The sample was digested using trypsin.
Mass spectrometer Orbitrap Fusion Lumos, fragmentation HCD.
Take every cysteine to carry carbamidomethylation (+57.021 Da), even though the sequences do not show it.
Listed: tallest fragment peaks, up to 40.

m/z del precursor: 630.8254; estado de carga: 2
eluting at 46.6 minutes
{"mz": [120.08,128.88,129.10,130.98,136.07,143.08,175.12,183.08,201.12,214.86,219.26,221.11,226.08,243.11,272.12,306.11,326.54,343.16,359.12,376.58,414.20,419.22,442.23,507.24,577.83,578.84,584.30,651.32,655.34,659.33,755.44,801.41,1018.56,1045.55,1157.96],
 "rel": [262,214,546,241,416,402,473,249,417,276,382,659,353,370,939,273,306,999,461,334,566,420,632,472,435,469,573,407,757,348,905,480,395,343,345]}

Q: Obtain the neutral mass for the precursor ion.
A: By the relation M = (m/z − 1.00728) × 2, M is 1259.636 Da.

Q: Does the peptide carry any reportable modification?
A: None to report.

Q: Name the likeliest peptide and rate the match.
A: AAEAVAAAVGTGATT
Certainty: 99%

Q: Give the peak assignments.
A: {"143.08": "b2", "221.11": "y2", "272.12": "b3", "343.16": "b4", "442.23": "b5", "507.24": "y6", "584.30": "b7", "655.34": "b8", "659.33": "y8-H2O", "801.41": "y10-H2O"}